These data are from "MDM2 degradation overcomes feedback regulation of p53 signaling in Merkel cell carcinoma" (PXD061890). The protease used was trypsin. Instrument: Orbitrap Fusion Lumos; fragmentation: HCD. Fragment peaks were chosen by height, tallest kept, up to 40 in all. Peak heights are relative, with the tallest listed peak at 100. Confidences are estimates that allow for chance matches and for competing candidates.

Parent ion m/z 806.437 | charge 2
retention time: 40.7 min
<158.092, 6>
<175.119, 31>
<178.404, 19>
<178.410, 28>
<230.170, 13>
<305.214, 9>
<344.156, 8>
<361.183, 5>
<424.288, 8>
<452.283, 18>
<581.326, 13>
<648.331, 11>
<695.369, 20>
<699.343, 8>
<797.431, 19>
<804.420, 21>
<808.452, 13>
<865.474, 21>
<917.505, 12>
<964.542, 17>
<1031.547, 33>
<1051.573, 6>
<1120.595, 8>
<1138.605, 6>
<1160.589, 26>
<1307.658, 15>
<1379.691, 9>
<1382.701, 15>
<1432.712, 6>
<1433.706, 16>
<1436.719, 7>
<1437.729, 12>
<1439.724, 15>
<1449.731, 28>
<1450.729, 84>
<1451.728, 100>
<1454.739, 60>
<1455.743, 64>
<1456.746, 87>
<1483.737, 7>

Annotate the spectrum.
m/z 175.12: y1+
m/z 361.18: y3+
m/z 648.33: y6+
m/z 804.42: y8+
m/z 917.51: y9+
m/z 1031.55: y10+
m/z 1160.59: y11+
m/z 452.28: b1+
m/z 581.33: b2+
m/z 695.37: b3+
m/z 808.45: b4+
m/z 865.47: b5+
m/z 964.54: b6+
m/z 1051.57: b7+
m/z 1138.61: b8+
m/z 158.09: y1-NH3+
m/z 344.16: y3-NH3+
m/z 1120.60: b8-H2O+
m/z 424.29: a1+
m/z 797.43: parent-H2O++
m/z 305.21: intact tag

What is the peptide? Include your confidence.
[TMTpro]-FENLGVSSLGER, probability 0.99